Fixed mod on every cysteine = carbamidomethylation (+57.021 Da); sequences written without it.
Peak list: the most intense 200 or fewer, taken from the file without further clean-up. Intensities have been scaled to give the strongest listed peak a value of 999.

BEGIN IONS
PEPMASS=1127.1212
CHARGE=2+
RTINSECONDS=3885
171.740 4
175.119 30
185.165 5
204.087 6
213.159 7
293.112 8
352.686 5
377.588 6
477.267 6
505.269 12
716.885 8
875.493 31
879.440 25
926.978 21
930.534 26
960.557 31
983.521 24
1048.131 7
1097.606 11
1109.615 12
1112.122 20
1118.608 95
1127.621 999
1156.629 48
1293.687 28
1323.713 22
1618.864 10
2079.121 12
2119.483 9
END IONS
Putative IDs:
1. LVYEISVRHPESSQQVILR, fairly confident
Calculated mass: 2252.2277 Da
Explained intensity: 26%
Backbone bonds with an ion: 8 of 18
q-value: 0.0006
Neutral mass: 2252.228 Da
Peak assignments:
* 175.119 = y1
* 930.534 = y8
* 1156.629 = y10
* 1293.687 = y11
* 213.159 = b2
* 505.269 = b4
* 960.557 = b8
* 1097.606 = b9
* 1323.713 = b11
* 926.978 = b16^2
* 983.521 = b17^2
* 2079.121 = b18
* 716.885 = y12-NH3^2
* 1618.864 = y14-NH3
* 185.165 = a2
* 477.267 = a4
* 1118.608 = precursor-NH3^2
* 293.112 = internal-YE

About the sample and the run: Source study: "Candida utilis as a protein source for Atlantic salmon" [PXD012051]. Sample from Salmo salar. Sample conditions: material: blood plasma. The enzyme used for digestion was trypsin. Measurements were performed with Q Exactive as the instrument.